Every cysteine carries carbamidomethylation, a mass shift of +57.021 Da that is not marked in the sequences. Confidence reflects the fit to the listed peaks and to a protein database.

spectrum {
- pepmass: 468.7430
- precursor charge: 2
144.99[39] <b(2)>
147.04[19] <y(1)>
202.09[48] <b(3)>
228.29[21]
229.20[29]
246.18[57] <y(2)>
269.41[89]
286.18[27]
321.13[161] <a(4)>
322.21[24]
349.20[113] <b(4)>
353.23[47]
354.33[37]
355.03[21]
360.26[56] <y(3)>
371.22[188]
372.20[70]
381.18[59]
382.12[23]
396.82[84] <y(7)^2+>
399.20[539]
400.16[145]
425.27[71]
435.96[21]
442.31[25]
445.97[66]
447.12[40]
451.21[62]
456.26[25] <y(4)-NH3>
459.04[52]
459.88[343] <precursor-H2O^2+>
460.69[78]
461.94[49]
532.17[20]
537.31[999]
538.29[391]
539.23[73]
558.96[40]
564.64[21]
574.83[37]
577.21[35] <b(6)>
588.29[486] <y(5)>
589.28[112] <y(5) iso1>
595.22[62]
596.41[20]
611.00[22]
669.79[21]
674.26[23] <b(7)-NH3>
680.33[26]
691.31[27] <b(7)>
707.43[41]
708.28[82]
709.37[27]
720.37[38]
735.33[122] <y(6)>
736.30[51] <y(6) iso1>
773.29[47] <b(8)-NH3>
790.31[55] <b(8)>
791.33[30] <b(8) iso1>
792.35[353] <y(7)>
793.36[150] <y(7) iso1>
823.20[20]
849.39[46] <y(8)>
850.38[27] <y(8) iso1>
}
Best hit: SGGFDLNVK, 0.99
Mods: none | Elemental formula: C41H65N11O14 | Intensity explained: 40% | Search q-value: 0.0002 | From protein: Glycine cleavage system P protein (KP509_33G048300, A0A8T2QQG9) | Location: 250-258 | Protein's organism: Ceratopteris richardii | Neutral mass: 935.471 Da | Order not shown by the fragments: D5-L6

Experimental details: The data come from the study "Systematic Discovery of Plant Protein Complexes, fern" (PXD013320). This sample is of Ceratopteris richardii origin. Sample conditions: run type: fraction series; material: frond extract; extract: native extract, size exclusion chromatography. Enzyme used for proteolysis: trypsin. For these measurements the instrument was Orbitrap Fusion. Low-resolution MS/MS; allow 0.5 m/z on fragment masses.